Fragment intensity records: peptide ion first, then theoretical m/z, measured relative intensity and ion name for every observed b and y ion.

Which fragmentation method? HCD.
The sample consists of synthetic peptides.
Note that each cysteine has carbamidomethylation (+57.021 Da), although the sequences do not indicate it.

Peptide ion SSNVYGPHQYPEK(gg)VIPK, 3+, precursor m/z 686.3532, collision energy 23
175.0713 ... 8 <b2+>
244.1656 ... 14 <y2+>
289.1143 ... 12 <b3+>
357.2496 ... 2 <y3+>
388.1827 ... 16 <b4+>
462.7793 ... 4 <y7++>
551.2460 ... 4 <b5+>
567.2542 ... 1 <b10++>
676.8697 ... 3 <y10++>
725.3961 ... 9 <y11++>
753.9068 ... 35 <y12++>
835.4385 ... 100 <y13++>
850.9050 ... 1 <b14++>
884.9727 ... 19 <y14++>
907.4470 ... 3 <b15++>
924.5513 ... 7 <y7+>
941.9941 ... 29 <y15++>
985.5101 ... 3 <y16++>
1087.6146 ... 2 <y8+>
1215.6732 ... 1 <y9+>

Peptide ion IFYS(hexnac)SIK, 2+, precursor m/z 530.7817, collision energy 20
147.1128 ... 2 <y1+>
261.1598 ... 59 <b2+>
347.2289 ... 3 <y3+>
424.2231 ... 2 <b3+>
474.2397 ... 3 <y6++>
637.3403 ... 6 <y4+>
800.4036 ... 100 <y5+>
947.4720 ... 18 <y6+>

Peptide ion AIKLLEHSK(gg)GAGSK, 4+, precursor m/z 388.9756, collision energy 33
146.0868 ... 1 <y3++>
147.1128 ... 63 <y1+>
181.6053 ... 5 <y4++>
185.1284 ... 34 <b2+>
234.1448 ... 42 <y2+>
291.1663 ... 100 <y3+>
313.2234 ... 7 <b3+>
362.2034 ... 34 <y4+>
378.8925 ... 5 <b9+++>
403.2502 ... 7 <b7++>
419.2249 ... 94 <y5+>
426.3075 ... 27 <b4+>
443.2305 ... 24 <y8++>
446.7662 ... 2 <b8++>
456.9247 ... 7 <y12+++>
539.3915 ... 5 <b5+>
567.8351 ... 3 <b9++>
620.8359 ... 15 <y11++>
661.3628 ... 7 <y6+>
668.4341 ... 6 <b6+>
684.8834 ... 5 <y12++>
748.3948 ... 14 <y7+>
805.4930 ... 2 <b7+>
885.4537 ... 6 <y8+>
892.5251 ... 1 <b8+>
1014.4963 ... 5 <y9+>

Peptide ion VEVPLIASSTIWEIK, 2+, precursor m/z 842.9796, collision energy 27
147.1128 ... 4 <y1+>
229.1183 ... 66 <b2+>
260.1969 ... 6 <y2+>
328.1867 ... 17 <b3+>
389.2395 ... 3 <y3+>
425.2395 ... 2 <b4+>
538.3235 ... 6 <b5+>
575.3188 ... 9 <y4+>
651.4076 ... 10 <b6+>
679.3900 ... 100 <y12++>
688.4028 ... 3 <y5+>
722.4447 ... 4 <b7+>
728.9241 ... 22 <y13++>
789.4505 ... 3 <y6+>
876.4825 ... 11 <y7+>
963.5146 ... 27 <y8+>
1034.5516 ... 54 <y9+>
1147.6357 ... 31 <y10+>
1260.7198 ... 8 <y11+>
1357.7726 ... 64 <y12+>
1456.8409 ... 4 <y13+>

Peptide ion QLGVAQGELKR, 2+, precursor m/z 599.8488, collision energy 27
175.1190 ... 21 <y1+>
242.1499 ... 38 <b2+>
299.1714 ... 17 <b3+>
303.2139 ... 5 <y2+>
365.7140 ... 3 <y6++>
398.2398 ... 13 <b4+>
401.2325 ... 17 <y7++>
416.2980 ... 11 <y3+>
450.7667 ... 4 <y8++>
469.2769 ... 7 <b5+>
479.2774 ... 32 <y9++>
535.8195 ... 17 <y10++>
545.3406 ... 5 <y4+>
597.3355 ... 3 <b6+>
602.3621 ... 48 <y5+>
730.4206 ... 44 <y6+>
801.4577 ... 100 <y7+>
900.5261 ... 12 <y8+>
957.5476 ... 99 <y9+>
1024.5786 ... 3 <b10+>
1070.6317 ... 5 <y10+>